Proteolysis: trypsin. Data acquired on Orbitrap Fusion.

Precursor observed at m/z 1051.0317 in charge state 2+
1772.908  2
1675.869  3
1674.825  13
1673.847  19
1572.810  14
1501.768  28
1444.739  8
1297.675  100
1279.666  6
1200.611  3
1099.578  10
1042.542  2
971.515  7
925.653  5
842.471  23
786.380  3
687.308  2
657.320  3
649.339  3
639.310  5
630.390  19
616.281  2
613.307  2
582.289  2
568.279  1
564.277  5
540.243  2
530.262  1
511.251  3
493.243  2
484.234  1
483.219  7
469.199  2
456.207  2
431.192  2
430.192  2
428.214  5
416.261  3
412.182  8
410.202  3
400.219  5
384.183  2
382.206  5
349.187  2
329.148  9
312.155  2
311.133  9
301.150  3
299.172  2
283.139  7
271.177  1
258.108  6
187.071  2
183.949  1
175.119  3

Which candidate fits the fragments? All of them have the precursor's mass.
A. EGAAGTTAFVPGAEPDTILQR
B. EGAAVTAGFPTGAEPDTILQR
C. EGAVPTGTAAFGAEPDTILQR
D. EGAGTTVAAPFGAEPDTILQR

Pick B, EGAAVTAGFPTGAEPDTILQR.

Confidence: secure
Ions assigned: 175.119 = y1; 416.261 = y3; 630.390 = y5; 842.471 = y7; 971.515 = y8; 1042.542 = y9; 1099.578 = y10; 1200.611 = y11; 1297.675 = y12; 649.339 = y12(2+); 1444.739 = y13; 1501.768 = y14; 1572.810 = y15; 1673.847 = y16; 1772.908 = y17; 187.071 = b2; 258.108 = b3; 329.148 = b4; 428.214 = b5; 657.320 = b8; 1279.666 = y12-18; 311.133 = b4-18; 410.202 = b5-18; 511.251 = b6-18; 582.289 = b7-18; 639.310 = b8-18; 786.380 = b9-18; 301.150 = a4; 400.219 = a5; 299.172 = int. GAAV; 456.207 = int. PTGAE